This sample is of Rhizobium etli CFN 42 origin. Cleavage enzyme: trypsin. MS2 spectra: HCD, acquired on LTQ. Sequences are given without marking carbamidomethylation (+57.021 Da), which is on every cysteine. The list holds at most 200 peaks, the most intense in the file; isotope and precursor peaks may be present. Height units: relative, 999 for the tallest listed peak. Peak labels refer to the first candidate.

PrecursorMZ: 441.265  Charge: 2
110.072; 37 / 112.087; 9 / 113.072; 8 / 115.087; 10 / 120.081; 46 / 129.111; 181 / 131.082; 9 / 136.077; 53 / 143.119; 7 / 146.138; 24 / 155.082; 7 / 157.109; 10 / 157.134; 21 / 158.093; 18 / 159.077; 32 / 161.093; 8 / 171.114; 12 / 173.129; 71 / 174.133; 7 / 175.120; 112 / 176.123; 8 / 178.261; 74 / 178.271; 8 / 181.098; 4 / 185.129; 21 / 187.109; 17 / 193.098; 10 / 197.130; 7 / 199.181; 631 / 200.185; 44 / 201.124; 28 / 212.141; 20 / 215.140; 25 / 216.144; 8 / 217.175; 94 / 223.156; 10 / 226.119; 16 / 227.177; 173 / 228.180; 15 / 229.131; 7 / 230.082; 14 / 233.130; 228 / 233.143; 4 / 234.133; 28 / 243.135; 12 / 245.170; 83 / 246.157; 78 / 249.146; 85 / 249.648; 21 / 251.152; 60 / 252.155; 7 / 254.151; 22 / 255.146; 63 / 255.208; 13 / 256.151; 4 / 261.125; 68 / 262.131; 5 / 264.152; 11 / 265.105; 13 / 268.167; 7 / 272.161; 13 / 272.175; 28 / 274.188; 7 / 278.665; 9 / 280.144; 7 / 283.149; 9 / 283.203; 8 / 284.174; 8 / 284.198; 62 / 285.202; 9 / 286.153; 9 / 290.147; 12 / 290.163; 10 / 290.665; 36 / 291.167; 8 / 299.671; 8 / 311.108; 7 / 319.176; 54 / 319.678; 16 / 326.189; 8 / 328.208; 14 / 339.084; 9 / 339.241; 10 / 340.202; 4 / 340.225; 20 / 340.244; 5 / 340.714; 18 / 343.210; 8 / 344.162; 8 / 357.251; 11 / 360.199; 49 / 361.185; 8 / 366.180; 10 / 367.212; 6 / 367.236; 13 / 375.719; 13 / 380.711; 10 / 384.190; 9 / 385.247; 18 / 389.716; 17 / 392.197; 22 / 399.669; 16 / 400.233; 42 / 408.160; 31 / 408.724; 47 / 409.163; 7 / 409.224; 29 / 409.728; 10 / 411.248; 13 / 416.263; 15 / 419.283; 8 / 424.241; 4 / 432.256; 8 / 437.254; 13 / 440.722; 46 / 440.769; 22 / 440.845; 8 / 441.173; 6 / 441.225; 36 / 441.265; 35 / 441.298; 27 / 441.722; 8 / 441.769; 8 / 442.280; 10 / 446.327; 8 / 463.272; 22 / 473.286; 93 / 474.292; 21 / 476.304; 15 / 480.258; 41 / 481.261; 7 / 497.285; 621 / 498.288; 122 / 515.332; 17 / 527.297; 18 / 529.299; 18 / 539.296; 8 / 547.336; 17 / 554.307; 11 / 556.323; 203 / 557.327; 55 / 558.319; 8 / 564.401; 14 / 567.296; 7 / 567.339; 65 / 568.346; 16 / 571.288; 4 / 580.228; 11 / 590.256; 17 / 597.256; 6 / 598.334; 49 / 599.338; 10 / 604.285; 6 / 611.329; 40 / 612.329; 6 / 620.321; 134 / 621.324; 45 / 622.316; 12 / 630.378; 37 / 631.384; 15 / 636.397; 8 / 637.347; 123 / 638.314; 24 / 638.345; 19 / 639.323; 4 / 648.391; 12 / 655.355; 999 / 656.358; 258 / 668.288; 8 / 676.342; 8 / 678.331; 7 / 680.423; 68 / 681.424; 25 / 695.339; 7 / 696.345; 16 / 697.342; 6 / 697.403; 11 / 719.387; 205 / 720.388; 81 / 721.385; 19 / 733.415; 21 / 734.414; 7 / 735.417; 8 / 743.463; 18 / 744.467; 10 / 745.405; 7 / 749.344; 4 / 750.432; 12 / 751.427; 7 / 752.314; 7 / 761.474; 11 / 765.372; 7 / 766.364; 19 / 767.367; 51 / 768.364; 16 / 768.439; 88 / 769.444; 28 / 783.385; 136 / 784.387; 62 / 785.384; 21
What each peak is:
- y1, 175.12
- y2, 272.18
- y3, 343.21
- y4, 400.23
- y5, 497.29
- y5++, 249.15
- y6, 598.33
- y6++, 299.67
- y7, 655.36
- y8, 768.44
- b2, 227.18
- b3, 284.20
- b4, 385.25
- y1-H2O, 157.11
- y1-NH3, 158.09
- y2-NH3, 255.15
- y5-NH3, 480.26
- y6-H2O++, 290.67
- y7-H2O, 637.35
- y7-H2O++, 319.18
- y8-H2O, 750.43
- y8-H2O++, 375.72
- b4-H2O, 367.24
- a2, 199.18
- a4, 357.25
- precursor-H2O++, 432.26
- precursor++, 441.27
- internal GT-CO, 131.08
- internal IG-CO, 143.12
- internal PG, 155.08
- internal GT, 159.08
- internal IG, 171.11
- internal PGA, 226.12
- internal IGT-H2O, 254.15
- internal IGT, 272.16
- Imm-R-NH3, 112.09
- y1 M+1, 176.12
- a2 M+1, 200.19
- b2 M+1, 228.18
- y5++ M+1, 249.65
- y2-NH3 M+1, 256.15
- b3 M+1, 285.20
- y6-H2O++ M+1, 291.17
- y7-H2O++ M+1, 319.68
- precursor++ M+1, 441.77
- y5-NH3 M+1, 481.26
- y5 M+1, 498.29
- y6 M+1, 599.34
- y7-H2O M+1, 638.35
- y7 M+1, 656.36
- y8 M+1, 769.44
Possible sequences:
#1 LIGTPGAPR | secure
Modified residues: none
Formula: C39H68N12O11
Theoretical neutral mass: 880.5131 Da
Explained intensity: 51%
Bond coverage: 8 of 8
Source protein: Superoxide dismutase SodM-like protein (RHE_CH02717, Q2K6P8)
Organism: Rhizobium etli
Precursor neutral mass: 880.515 Da
Residues the ladder does not order: none